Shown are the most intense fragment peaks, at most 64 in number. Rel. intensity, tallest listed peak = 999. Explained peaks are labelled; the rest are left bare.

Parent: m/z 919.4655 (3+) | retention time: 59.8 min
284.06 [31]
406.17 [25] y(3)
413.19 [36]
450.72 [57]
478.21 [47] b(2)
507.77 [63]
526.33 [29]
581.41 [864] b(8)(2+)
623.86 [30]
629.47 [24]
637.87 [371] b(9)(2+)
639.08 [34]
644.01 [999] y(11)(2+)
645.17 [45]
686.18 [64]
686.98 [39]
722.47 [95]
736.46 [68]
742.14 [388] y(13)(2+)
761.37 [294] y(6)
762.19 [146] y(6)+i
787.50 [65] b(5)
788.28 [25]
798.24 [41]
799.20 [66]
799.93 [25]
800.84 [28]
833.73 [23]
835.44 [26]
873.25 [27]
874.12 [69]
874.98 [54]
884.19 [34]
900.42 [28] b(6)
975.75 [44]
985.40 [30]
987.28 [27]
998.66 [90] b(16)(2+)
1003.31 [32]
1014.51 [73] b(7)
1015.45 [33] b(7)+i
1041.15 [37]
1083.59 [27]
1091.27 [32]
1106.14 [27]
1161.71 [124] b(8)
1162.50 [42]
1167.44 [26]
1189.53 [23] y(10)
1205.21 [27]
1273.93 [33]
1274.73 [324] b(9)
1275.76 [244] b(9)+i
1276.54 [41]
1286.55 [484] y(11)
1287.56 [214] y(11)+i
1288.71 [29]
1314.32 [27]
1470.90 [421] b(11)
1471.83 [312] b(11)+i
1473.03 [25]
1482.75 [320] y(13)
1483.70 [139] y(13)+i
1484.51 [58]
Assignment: (tmt)-TFPPDLNFLPVPGEELPEEC(cam)AR 99%
Mods: a TMT 6/10/11-plex tag on the N-terminus and carbamidomethylation on C20 | Theoretical neutral mass: 2755.3730 Da | Precursor mass error: +0.6 ppm | Explained intensity: 79%

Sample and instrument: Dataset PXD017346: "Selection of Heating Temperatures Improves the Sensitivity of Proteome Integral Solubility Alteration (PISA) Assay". Taxonomy: Homo sapiens. Recorded for this sample: material: cell line lysate. The proteins underwent trypsin digestion. Spectra were recorded on Orbitrap Fusion using CID fragmentation. Fragment tolerance: 0.5 m/z.